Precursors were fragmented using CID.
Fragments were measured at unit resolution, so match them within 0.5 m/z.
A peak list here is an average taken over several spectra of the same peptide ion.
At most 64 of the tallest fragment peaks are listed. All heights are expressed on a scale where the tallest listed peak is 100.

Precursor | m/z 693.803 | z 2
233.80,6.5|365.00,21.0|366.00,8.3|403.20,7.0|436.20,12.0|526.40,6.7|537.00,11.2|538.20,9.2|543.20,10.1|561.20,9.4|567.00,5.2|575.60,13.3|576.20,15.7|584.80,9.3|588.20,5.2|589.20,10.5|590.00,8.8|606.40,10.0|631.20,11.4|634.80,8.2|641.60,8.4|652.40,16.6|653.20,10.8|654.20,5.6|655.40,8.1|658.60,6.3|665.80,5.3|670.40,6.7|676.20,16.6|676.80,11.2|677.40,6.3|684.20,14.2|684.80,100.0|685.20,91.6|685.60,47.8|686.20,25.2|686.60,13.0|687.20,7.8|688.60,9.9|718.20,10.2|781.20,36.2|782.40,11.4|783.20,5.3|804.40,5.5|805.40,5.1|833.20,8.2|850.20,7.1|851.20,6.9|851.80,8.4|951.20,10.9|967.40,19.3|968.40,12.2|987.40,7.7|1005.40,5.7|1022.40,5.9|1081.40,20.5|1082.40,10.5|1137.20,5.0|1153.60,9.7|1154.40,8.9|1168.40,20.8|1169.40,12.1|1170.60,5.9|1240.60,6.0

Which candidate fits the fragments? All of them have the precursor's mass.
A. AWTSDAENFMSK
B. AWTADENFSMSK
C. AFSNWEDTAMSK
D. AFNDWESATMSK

Option C.

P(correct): 99%
Peak identities:
365.00 y3
403.20 b4-NH3
436.20 y4
537.00 y5
584.80 y10^2
588.20 b5-H2O
589.20 b5-NH3
606.40 b5
652.40 y6
684.80 parent-H2O^2
718.20 b6-NH3
781.20 y7
833.20 b7-NH3
850.20 b7
951.20 b8
967.40 y8
968.40 y8 isotope
1005.40 b9-NH3
1022.40 b9
1081.40 y9
1082.40 y9 isotope
1168.40 y10
1169.40 y10 isotope
1240.60 b11